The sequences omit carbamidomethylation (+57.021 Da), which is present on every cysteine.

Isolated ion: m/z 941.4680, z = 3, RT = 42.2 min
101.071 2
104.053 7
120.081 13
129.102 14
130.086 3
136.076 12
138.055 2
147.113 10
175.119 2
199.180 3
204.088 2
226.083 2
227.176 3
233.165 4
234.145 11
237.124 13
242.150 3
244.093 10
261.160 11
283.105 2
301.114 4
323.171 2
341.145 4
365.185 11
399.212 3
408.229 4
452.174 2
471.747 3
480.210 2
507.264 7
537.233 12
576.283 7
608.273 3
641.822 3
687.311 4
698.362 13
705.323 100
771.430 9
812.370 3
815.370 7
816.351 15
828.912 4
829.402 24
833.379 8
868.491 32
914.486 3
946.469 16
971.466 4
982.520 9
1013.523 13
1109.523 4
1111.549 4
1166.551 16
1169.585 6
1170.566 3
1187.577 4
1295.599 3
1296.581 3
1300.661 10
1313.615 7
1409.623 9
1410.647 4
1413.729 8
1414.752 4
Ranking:
* NRQEGLMIASSLLNEGYLQPAGDMSK - confident, 99%
Mods: none | Precursor mass error: +2.9 ppm | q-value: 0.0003 | From protein: Pleckstrin (PLEK, P08567) | Position in protein: 173-198 | Precursor neutral mass: 2821.382 Da | Order not shown by the fragments: N1-Q3, E4-L6
What each peak is: 101.071 is imm. Q | 104.053 is imm. M | 129.102 is y1-H2O | 130.086 is y1-NH3 | 136.076 is imm. Y | 147.113 is y1 | 199.180 is internal LL-CO | 226.083 is internal NE-H2O | 227.176 is internal LL | 234.145 is y2 | 242.150 is internal LQ | 244.093 is internal NE | 283.105 is internal NEG-H2O | 301.114 is internal NEG | 341.145 is internal PAGD | 365.185 is y3 | 399.212 is b3 | 471.747 is b8++ | 480.210 is y4 | 507.264 is b9++ | 537.233 is y5 | 608.273 is y6 | 641.822 is b12-H2O++ | 687.311 is y7-H2O | 698.362 is b6 | 705.323 is y7 | 812.370 is b7-NH3 | 815.370 is y8-H2O | 816.351 is y8-NH3 | 828.912 is b15++ | 829.402 is b7 | 833.379 is y8 | 946.469 is y9 | 1013.523 is b9 | 1109.523 is y10 | 1166.551 is y11 | 1169.585 is b11-H2O | 1170.566 is b11-NH3 | 1187.577 is b11 | 1295.599 is y12 | 1300.661 is b12 | 1409.623 is y13 | 1413.729 is b13

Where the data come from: Taxonomy: Homo sapiens. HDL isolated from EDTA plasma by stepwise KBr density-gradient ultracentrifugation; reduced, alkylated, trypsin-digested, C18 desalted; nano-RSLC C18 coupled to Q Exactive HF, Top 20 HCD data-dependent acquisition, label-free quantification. The sample: material: HDL from plasma; clinical group: hemodialysis, non-diabetic. Cleaved with trypsin.